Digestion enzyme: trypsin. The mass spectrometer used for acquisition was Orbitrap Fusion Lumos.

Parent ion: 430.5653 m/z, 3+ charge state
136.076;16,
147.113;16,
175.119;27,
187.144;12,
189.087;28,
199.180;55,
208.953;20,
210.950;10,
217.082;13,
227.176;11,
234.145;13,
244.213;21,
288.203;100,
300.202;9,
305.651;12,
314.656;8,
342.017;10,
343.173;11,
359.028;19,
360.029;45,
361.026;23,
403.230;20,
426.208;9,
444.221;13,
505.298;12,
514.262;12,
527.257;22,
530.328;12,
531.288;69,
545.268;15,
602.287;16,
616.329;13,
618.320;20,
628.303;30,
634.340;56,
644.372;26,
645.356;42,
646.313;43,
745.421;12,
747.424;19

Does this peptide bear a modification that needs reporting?
None to report.

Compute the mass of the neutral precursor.
By the relation M = (m/z − 1.00728) × 3, M is 1288.674 Da.

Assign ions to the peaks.
y1 = 175.119 | y2 = 288.203 | y3 = 403.230 | y4 = 531.288 | y5 = 644.372 | y6 = 745.421 | b3 = 343.173 | b4 = 444.221 | b5 = 545.268 | b6 = 646.313 | y4-17 = 514.262 | b4-18 = 426.208 | b5-18 = 527.257 | b6-18 = 628.303 | b6-18^2 = 314.656 | a6 = 618.320

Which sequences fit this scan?
RGETTTIQDLR
ID confidence: secure, 99%
Runners-up: none close

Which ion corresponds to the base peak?
m/z 288.203 corresponds to y2, i.e. the last 2 residues (LR), charge 1+.

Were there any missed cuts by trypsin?
1, on the C-terminal side of R1.

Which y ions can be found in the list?
y1, y2, y3, y4, y5 and y6.

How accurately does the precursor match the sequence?
The computed m/z is 430.5651; the error is therefore +0.4 ppm.